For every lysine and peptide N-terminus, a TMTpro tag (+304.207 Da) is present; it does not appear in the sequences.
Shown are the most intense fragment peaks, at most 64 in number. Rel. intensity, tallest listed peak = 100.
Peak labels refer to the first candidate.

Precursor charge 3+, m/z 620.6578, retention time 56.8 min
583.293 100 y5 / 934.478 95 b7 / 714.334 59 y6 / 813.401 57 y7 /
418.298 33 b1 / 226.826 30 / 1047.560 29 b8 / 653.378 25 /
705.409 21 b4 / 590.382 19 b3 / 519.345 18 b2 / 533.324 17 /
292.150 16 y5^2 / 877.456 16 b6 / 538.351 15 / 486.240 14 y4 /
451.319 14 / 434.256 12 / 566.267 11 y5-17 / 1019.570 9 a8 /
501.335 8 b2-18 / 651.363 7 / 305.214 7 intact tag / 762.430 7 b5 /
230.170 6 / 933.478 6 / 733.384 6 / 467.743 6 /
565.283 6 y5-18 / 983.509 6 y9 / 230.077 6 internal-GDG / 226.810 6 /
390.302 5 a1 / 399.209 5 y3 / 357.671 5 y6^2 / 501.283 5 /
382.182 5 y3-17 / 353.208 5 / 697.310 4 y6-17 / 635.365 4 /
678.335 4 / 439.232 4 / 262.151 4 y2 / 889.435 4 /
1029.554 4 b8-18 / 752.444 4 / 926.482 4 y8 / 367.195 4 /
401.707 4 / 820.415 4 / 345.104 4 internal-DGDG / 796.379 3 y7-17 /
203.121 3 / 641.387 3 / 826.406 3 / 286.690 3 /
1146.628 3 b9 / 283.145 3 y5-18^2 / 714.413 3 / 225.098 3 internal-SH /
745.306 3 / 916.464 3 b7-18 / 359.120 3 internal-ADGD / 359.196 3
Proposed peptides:
1) ITADGDGLVMPSHSR | very high
Modified residues: only the fixed ones
Formula: C72[13C]7H131N21[15N]2O26S
Calculated monoisotopic mass: 1858.9532 Da
Cleavages seen: 13 of 14
Source protein: Putative protease (Bd0449, Q6MQL6)

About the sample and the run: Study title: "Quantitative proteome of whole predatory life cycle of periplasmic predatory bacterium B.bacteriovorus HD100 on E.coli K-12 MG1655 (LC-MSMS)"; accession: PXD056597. Species: Bdellovibrio bacteriovorus HD100. Sample details: strain: HD100 and K-12 MG1655; material: cell pellet; genotype: wild type; medium: Ca/HEPES buffer. The digestion used trypsin. MS/MS acquired on Orbitrap Fusion Lumos.